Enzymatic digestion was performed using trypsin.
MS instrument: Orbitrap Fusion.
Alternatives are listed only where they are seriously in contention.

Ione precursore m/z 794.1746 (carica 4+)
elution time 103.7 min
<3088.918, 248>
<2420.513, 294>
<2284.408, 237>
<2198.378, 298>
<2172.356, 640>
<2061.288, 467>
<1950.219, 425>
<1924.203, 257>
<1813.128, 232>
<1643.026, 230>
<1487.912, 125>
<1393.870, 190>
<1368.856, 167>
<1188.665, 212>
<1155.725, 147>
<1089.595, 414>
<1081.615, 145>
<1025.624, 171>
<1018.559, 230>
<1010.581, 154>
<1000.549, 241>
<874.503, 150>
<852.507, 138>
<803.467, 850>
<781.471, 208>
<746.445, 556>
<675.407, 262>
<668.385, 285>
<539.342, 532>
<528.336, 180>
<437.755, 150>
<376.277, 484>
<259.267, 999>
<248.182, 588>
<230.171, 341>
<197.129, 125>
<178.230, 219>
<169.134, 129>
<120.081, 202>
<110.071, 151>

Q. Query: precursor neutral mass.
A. The m/z less the proton mass (1.00728), all multiplied by 4, is 3172.669 Da.

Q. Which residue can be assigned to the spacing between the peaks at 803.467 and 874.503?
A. The peaks are 71.036 apart, matching alanine (A) with residue mass 71.037.

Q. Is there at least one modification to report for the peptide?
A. Yes, it has a TMT 6/10/11-plex tag on the N-terminus and a TMT 6/10/11-plex tag on K28.

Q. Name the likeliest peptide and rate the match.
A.
1) (tmt)-IGQFAGAGSAVPVTGFANSMASAALEYK(tmt) 0.99

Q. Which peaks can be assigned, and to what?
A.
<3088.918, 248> [?]
<2420.513, 294> [?]
<2284.408, 237> [?]
<2198.378, 298> [?]
<2172.356, 640> [?]
<2061.288, 467> [?]
<1950.219, 425> [?]
<1924.203, 257> [?]
<1813.128, 232> [?]
<1643.026, 230> [?]
<1487.912, 125> [?]
<1393.870, 190> [?]
<1368.856, 167> [?]
<1188.665, 212> [b11]
<1155.725, 147> [?]
<1089.595, 414> [b10]
<1081.615, 145> [y8]
<1025.624, 171> [?]
<1018.559, 230> [b9]
<1010.581, 154> [y7]
<1000.549, 241> [b9-H2O]
<874.503, 150> [b7]
<852.507, 138> [y5]
<803.467, 850> [b6]
<781.471, 208> [y4]
<746.445, 556> [b5]
<675.407, 262> [b4]
<668.385, 285> [y3]
<539.342, 532> [y2]
<528.336, 180> [b3]
<437.755, 150> [?]
<376.277, 484> [y1]
<259.267, 999> [?]
<248.182, 588> [?]
<230.171, 341> [cleaved tag]
<197.129, 125> [int(VP)]
<178.230, 219> [?]
<169.134, 129> [int(VP-CO)]
<120.081, 202> [imm F]
<110.071, 151> [?]